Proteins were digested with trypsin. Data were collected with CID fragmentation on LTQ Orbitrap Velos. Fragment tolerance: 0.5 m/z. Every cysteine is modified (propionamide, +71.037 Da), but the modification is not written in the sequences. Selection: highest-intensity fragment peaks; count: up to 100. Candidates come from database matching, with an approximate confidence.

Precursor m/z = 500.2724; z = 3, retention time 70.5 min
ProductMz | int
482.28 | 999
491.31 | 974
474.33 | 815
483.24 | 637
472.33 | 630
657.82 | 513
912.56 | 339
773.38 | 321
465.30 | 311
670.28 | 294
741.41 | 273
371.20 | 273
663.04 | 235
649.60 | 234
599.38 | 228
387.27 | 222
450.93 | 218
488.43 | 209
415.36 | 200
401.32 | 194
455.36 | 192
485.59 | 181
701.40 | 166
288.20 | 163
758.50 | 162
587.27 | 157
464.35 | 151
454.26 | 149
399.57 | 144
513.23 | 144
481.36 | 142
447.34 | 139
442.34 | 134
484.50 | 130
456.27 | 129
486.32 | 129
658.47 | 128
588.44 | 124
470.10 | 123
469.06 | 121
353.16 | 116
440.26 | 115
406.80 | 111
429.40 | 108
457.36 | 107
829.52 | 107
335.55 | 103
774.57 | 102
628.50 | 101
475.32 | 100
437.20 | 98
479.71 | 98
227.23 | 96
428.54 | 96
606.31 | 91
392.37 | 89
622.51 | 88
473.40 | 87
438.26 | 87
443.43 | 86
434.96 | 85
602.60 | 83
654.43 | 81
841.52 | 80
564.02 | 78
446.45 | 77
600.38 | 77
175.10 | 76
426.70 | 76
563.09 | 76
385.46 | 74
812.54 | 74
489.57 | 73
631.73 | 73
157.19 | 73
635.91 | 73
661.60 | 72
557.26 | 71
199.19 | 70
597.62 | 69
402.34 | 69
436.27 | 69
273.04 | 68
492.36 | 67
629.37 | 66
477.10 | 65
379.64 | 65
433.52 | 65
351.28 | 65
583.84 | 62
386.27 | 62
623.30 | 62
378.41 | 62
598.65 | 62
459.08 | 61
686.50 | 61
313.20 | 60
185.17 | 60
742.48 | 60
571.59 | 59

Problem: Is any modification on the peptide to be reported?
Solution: No reportable modification.

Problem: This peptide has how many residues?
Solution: Its length is 14 residues.

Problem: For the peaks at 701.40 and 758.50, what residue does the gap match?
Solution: Difference 57.10, in line with glycine (G) (residue mass 57.02).

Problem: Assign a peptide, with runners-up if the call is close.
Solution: ALADDIAAGNIWLR - 0.99

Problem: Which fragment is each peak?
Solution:
- y1, 175.10
- b2, 185.17
- y2, 288.20
- y5^2+, 351.28
- b4-H2O, 353.16
- b4 or b8^2+, 371.20
- y7^2+, 415.36
- y8^2+, 450.93
- y3, 474.33
- y3 M+1, 475.32
- b5, 486.32
- b11^2+, 513.23
- y4, 587.27
- b6, 599.38
- b6 M+1, 600.38
- b12^2+, 606.31
- y11^2+, 622.51
- y12^2+, 657.82
- b13^2+, 663.04
- b7, 670.28
- y5, 701.40
- b8, 741.41
- b8 M+1, 742.48
- y6, 758.50
- y7, 829.52
- b10, 912.56

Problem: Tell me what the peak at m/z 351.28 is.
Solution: m/z 351.28 is due to y5^2+, that is, the last 5 residues (NIWLR), charge 2+.